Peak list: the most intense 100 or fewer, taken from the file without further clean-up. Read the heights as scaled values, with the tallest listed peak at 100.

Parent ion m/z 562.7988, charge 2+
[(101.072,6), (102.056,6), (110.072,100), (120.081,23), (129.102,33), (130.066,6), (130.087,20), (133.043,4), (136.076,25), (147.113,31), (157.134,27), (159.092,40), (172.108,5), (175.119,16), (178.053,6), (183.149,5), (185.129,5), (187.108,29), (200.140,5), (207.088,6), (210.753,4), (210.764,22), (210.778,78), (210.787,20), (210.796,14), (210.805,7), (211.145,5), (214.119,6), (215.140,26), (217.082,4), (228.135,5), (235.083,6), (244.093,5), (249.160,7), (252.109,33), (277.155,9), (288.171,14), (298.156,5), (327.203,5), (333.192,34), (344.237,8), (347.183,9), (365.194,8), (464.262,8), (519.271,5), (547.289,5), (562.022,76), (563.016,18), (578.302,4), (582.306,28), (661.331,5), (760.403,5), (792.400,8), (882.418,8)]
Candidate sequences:
1) HNLVNVDWK [99%]
Modified residues: none
Theoretical neutral mass: 1123.5774 Da
Explained intensity: 39%
Backbone bonds with an ion: 6 of 8
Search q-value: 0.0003
Species: Macrostomum lignano
Precursor neutral mass: 1123.583 Da
Fragment assignments: 110.072 [imm. H] | 129.102 [y1-H2O+] | 130.087 [y1-NH3+] | 147.113 [y1+] | 159.092 [imm. W] | 235.083 [b2-NH3+] | 252.109 [b2+] | 327.203 [internal NLV] | 333.192 [y2+] | 347.183 [b3-H2O+] | 365.194 [b3+] | 464.262 [b4+] | 547.289 [y4+] | 578.302 [b5+] | 661.331 [y5+] | 760.403 [y6+] | 792.400 [b7+]

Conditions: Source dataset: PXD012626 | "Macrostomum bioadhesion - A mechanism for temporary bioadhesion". The sample analysed here came from Macrostomum lignano. Experimental condition: strain: DV1; material: tail tissue; extract: deglycosylated. Peptides were generated by digestion with trypsin. Mass spectrometer: Q Exactive. Fragmentation method: HCD.